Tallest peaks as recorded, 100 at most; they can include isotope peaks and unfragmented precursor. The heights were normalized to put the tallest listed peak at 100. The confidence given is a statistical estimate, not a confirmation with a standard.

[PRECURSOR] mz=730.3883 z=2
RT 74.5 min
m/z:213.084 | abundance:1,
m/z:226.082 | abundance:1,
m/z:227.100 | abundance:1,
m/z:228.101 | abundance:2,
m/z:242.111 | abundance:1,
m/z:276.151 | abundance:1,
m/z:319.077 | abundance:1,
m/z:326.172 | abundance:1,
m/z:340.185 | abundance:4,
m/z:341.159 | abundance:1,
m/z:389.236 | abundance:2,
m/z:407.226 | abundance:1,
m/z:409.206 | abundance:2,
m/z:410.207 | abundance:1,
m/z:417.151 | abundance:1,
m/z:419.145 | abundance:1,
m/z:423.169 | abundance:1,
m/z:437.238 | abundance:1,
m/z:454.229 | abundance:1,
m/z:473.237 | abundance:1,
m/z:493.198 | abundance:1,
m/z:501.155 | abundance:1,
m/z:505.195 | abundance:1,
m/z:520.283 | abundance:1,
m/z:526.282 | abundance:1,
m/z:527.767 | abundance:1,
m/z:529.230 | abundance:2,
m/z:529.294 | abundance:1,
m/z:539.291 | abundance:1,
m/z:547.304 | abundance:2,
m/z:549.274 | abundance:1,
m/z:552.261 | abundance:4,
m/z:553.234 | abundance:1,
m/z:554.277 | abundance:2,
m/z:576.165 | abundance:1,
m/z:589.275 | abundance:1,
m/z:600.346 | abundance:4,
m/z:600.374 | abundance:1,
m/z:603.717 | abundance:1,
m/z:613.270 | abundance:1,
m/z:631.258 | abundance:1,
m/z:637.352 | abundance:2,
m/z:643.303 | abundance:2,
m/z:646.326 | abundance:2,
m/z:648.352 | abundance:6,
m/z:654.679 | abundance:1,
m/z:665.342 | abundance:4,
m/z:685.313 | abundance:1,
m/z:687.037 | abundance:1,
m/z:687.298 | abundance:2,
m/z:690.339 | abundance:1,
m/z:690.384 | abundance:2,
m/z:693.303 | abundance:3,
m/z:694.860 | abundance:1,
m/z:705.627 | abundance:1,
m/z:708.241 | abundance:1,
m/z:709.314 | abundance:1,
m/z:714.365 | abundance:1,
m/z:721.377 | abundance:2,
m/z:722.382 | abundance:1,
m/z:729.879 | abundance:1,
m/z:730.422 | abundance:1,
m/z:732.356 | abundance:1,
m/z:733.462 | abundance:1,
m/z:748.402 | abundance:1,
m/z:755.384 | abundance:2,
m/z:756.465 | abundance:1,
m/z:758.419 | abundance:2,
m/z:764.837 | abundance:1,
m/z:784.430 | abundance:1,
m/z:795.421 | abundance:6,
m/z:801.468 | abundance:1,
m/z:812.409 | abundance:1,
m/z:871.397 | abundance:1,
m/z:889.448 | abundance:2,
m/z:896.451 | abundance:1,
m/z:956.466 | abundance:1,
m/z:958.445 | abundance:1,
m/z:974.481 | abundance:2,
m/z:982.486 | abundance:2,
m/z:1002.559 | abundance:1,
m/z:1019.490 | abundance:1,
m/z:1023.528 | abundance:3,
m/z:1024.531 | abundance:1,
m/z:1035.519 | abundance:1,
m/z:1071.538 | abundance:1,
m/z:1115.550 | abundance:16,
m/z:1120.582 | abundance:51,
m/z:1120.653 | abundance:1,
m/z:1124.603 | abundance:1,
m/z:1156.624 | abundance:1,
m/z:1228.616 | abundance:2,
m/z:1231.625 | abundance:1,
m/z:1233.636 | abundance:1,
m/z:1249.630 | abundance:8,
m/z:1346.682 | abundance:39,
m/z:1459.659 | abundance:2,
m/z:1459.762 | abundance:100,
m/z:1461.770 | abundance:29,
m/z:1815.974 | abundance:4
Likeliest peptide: IPEPDIFTSALEK 0.99
Modified residues: none | Monoisotopic mass: 1458.7606 Da | Error: +1.0 ppm | Intensity explained: 64% | Bonds covered: 10 of 12 | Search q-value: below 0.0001 | Precursor neutral mass: 1458.762 Da
Peak annotations:
  276.151 y2
  340.185 b3
  389.236 y3
  437.238 b4
  473.237 internal-PDIF
  529.294 y5-H2O
  547.304 y5
  552.261 b5
  637.352 a6
  648.352 y6
  665.342 b6
  721.377 precursor-H2O++
  795.421 y7
  812.409 b7
  982.486 b9-H2O
  1023.528 y9
  1024.531 y9 isotope
  1071.538 b10
  1120.582 y10
  1231.625 y11-H2O
  1249.630 y11
  1346.682 y12
  1459.762 precursor

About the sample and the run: Enzyme: trypsin. Instrument: timsTOF Pro.